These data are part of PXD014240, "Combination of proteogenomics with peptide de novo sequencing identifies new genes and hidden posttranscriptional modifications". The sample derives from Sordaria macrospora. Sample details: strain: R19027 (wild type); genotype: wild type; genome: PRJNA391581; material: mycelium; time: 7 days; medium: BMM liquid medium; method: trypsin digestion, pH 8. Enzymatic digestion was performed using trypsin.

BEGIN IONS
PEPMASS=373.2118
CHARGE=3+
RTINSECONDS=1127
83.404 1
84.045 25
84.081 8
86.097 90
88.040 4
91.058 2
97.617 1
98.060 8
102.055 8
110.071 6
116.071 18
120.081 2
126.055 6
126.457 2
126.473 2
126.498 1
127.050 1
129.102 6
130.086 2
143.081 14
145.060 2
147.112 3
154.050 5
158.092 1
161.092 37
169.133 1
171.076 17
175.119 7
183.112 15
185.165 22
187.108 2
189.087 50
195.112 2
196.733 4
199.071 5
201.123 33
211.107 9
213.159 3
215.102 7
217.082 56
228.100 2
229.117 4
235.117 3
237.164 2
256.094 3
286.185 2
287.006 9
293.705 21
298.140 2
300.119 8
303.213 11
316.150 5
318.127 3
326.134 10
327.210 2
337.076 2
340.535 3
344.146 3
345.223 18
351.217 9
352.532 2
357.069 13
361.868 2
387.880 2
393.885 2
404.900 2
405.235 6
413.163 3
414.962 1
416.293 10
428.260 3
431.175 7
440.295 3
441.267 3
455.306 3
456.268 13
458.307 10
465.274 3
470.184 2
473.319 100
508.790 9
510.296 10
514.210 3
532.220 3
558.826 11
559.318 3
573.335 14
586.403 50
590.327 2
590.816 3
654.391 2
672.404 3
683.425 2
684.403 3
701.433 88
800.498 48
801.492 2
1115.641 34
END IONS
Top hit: TSEVDLGIRK
Probability: 0.99
Modifications: none; Calculated mass: 1116.6139 Da; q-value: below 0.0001; Organism: Sordaria macrospora; Order not fixed by the main ion series: none
Ions assigned: 84.045: immonium E-H2O; 84.081: immonium K-NH3; 86.097: immonium L/I; 88.040: immonium D; 102.055: immonium E; 129.102: y1-H2O; 130.086: y1-NH3; 147.112: y1; 161.092: a2; 171.076: b2-H2O; 187.108: VD-CO internal; 189.087: b2; 199.071: SE-H2O internal; 201.123: EV-CO internal; 211.107: EV-H2O internal; 215.102: VD internal; 217.082: SE internal; 229.117: EV internal; 237.164: y4++; 286.185: y2-NH3; 293.705: y5++; 298.140: SEV-H2O internal; 300.119: b3-H2O; 303.213: y2; 316.150: SEV internal; 318.127: b3; 326.134: EVD-H2O internal; 344.146: EVD internal; 351.217: y6++; 416.293: y3; 431.175: SEVD internal; 440.295: LGIR internal; 455.306: y4-H2O; 456.268: y8-H2O++; 465.274: y8++; 473.319: y4; 508.790: y9++; 514.210: b5-H2O; 532.220: b5; 586.403: y5; 683.425: y6-H2O; 684.403: y6-NH3; 701.433: y6; 800.498: y7